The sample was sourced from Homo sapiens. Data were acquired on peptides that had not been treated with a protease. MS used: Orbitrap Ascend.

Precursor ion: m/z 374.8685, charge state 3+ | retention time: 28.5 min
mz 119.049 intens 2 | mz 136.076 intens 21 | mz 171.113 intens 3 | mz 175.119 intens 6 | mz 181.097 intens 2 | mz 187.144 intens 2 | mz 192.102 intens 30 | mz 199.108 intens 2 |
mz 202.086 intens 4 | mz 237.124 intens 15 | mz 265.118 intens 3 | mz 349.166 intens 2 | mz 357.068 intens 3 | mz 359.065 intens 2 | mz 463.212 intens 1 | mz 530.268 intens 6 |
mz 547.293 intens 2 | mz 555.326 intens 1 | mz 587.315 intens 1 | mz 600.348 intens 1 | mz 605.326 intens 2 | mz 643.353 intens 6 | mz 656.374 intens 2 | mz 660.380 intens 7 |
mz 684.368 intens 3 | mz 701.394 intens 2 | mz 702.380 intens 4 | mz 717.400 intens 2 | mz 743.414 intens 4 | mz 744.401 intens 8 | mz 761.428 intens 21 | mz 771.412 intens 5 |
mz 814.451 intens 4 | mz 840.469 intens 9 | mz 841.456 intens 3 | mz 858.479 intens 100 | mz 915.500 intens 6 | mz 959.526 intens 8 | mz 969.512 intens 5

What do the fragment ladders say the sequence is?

For the precursor at m/z 374.8685 in charge state 3+, the neutral mass is 1121.584 Da.

y series from the C-terminal end, starting value H2O + H+ (19.018):
y1 175.119: +156.101 = R
y? 547.293: +372.174 = tentatively W + W
y? 660.380: +113.087 = L/I
y? 761.428: +101.048 = T
y? 858.479: +97.051 = P
y? 959.526: +101.047 = T
Interval from the last y ion to the full peptide (MH+): 163.06 = Y

Together the steps give YTPTL[gap 372.174]R, with each open stretch written as its mass. Each L may be isoleucine.

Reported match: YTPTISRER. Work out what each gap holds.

SRE accounts for the 372.174 gap (calc. 372.176).
The whole peptide comes to 1121.583 Da, against 1121.584 measured.

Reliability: 99%
Ions assigned: y1 +R (175.12), y4 +SRE (547.29), y5 +I (660.38), y6 +T (761.43), y7 +P (858.48), y8 +T (959.53), b2 +YT (265.12), y4-17 (530.27), y5-17 (643.35), y6-18 (743.41), y6-17 (744.40), y7-18 (840.47), y7-17 (841.46), a2 (237.12), internal TP-28 (171.11), internal TP-18 (181.10), internal TP (199.11), internal PTISR (555.33), internal PTISRE (684.37), imm. Y (136.08)